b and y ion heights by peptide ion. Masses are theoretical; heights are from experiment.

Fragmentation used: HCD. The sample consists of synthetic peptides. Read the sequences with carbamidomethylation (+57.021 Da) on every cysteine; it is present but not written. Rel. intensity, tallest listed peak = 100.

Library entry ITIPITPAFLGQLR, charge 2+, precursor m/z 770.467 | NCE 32
175.119 2 y1+
215.139 23 b2+
425.276 5 b4+
451.266 11 y8++
473.283 8 y4+
501.790 18 y9++
586.367 6 y5+
606.859 28 y11++
663.401 6 y12++
733.436 7 y6+
804.473 6 y7+
901.525 100 y8+
1002.573 47 y9+
1115.657 12 y10+
1212.710 92 y11+
1325.794 3 y12+

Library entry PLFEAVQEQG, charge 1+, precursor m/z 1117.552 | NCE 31
204.098 4 y2+
211.144 29 b2+
333.140 3 y3+
358.213 27 b3+
487.255 59 b4+
558.292 100 b5+
657.361 35 b6+
785.419 18 b7+
914.462 15 b8+

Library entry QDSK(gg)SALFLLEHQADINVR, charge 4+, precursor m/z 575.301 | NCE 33
175.119 14 y1+
244.093 6 b2+
274.187 4 y2+
287.135 2 b4++
331.125 3 b3+
366.170 3 b6++
388.230 13 y3+
422.712 3 b7++
436.574 1 y11+++
476.752 71 y8++
485.597 1 y12+++
501.314 34 y4+
541.273 28 y9++
573.263 2 b4+
597.815 83 y10++
616.341 21 y5+
654.357 97 y11++
685.704 1 y17+++
687.378 53 y6+
727.891 100 y12++
731.332 8 b6+
742.381 2 b12++
784.433 24 y13++
815.437 54 y7+
819.952 5 y14++
844.416 8 b7+
863.468 8 y15++
952.496 33 y8+
991.484 4 b8+
1081.538 17 y9+
1194.623 8 y10+
1307.707 1 y11+

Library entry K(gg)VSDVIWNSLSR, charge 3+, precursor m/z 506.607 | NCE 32
175.119 12 y1+
262.151 10 y2+
342.214 11 b2+
375.235 15 y3+
381.698 3 y6++
429.246 2 b3+
462.267 47 y4+
544.273 18 b4+
576.310 98 y5+
643.341 89 b5+
756.425 54 b6+
762.389 100 y6+
875.473 4 y7+
942.504 4 b7+

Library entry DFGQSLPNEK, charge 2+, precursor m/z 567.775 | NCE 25
147.113 3 y1+
263.103 51 b2+
276.155 3 y2+
320.124 12 b3+
390.198 5 y3+
408.217 6 y7++
436.727 6 y8++
448.183 14 b4+
487.251 89 y4+
510.261 5 y9++
535.215 8 b5+
600.335 24 y5+
648.299 11 b6+
687.367 84 y6+
815.426 13 y7+
872.447 100 y8+
988.437 1 b9+

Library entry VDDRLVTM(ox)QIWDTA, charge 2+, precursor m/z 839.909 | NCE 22
191.103 21 y2+
306.130 11 y3+
492.209 39 y4+
537.766 21 b9++
594.308 32 b10++
687.348 36 b11++
698.383 43 b6+
733.352 11 y6+
744.861 43 b12++
795.385 100 b13++
880.387 7 y7+
946.466 14 b8+
981.435 14 y8+
1074.525 18 b9+
1187.609 93 b10+
1373.688 25 b11+
1488.715 14 b12+

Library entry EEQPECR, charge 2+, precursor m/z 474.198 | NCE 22
175.119 3 y1+
259.092 7 b2+
281.126 17 y4++
335.150 10 y2+
345.155 9 y5++
387.151 7 b3+
464.192 4 y3+
561.245 100 y4+
689.304 10 y5+

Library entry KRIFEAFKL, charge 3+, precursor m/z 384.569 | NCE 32
132.102 71 y1+
260.197 100 y2+
285.203 19 b2+
337.703 10 b5++
373.221 24 b6++
398.287 10 b3+
407.265 33 y3+
478.302 29 y4+
512.303 10 y8++
545.356 14 b4+
607.345 10 y5+
674.398 52 b5+
745.436 62 b6+
892.504 38 b7+

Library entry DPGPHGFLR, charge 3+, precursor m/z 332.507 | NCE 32
175.119 34 y1+
213.087 3 b2+
218.139 2 y3++
288.203 25 y2+
315.180 53 y5++
363.706 9 y6++
392.217 25 y7++
411.201 6 b8++
435.271 16 y3+
440.743 3 y8++
492.293 100 y4+
629.352 41 y5+
726.405 3 y6+
783.426 10 y7+

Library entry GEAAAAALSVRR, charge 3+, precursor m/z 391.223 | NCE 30
175.119 18 y1+
187.071 39 b2+
258.108 10 b3+
315.706 3 y5++
331.220 1 y2+
351.224 10 y6++
386.743 28 y7++
422.262 55 y8++
430.288 1 y3+
457.780 56 y9++
493.299 100 y10++
517.320 7 y4+
630.405 4 y5+
701.442 5 y6+
772.479 3 y7+
843.516 1 y8+

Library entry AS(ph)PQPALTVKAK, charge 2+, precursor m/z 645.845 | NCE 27
147.113 3 y1+
218.150 4 y2+
239.043 1 b2+
346.245 6 y3+
414.271 4 y8++
445.313 3 y4+
464.154 4 b4+
526.827 35 y10++
546.361 6 y5+
659.445 4 y6+
730.482 3 y7+
827.535 100 y8+
955.594 12 y9+
1052.646 3 y10+

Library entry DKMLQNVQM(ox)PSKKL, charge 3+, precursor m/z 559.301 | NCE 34
132.102 24 y1+
244.129 34 b2+
260.197 43 y2+
286.692 16 y5++
308.660 7 b5++
360.210 8 y6++
365.681 16 b6++
375.170 33 b3+
388.292 13 y3+
424.239 6 y7++
473.773 3 y8++
475.324 11 y4+
488.254 25 b4+
530.795 6 y9++
552.762 3 b9++
572.377 100 y5+
594.824 10 y10++
616.312 26 b5+
651.366 20 y11++
716.886 21 y12++
719.412 28 y6+
730.355 46 b6+
772.900 3 b13++
829.424 21 b7+
847.471 21 y7+
946.539 6 y8+
957.482 9 b8+
1060.582 10 y9+
1188.641 3 y10+